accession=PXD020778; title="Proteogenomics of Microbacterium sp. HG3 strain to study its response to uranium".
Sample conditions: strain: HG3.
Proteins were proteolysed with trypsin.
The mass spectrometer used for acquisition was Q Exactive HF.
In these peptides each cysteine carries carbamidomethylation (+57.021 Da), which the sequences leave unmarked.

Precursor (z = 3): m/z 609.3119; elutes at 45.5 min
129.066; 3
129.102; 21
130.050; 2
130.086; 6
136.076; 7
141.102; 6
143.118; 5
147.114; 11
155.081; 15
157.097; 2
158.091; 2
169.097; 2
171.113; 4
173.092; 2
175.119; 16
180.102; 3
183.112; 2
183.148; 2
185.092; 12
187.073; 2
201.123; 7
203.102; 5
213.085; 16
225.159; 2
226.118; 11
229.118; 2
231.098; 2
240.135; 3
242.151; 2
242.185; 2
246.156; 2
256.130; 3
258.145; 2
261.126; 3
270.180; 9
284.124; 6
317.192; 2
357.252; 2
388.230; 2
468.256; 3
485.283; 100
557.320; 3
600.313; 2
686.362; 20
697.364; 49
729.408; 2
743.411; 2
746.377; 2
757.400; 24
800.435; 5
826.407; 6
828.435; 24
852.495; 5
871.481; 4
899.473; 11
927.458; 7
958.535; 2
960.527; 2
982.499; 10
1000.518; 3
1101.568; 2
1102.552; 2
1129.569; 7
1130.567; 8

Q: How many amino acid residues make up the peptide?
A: 17 amino acid residues.

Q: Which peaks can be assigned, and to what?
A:
175.119 y1 +R
246.156 y2 +A
317.192 y3 +A
388.230 y4 +A
485.283 y5 +P
600.313 y6 +D
697.364 y7 +P
826.407 y8 +E
927.458 y9 +T
557.320 b4
686.362 b5 +E
757.400 b6 +A
828.435 b7 +A
899.473 b8 +A
1000.518 b9 +T
1129.569 b10 +E
158.091 y1-NH3
468.256 y5-NH3
729.408 a6
871.481 a8
1101.568 a10
141.102 int PA-CO
155.081 int AT-H2O
169.097 int PA
173.092 int AT
185.092 int PD-CO
203.102 int TE-CO
213.085 int PD
231.098 int TE
240.135 int PAA
284.124 int DPA
1130.567 b10 13C

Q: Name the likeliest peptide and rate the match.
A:
  RWTIEAAATEPDPAAAR, 99%

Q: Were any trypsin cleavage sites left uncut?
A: Cleavage did not occur after R1; the total is 1.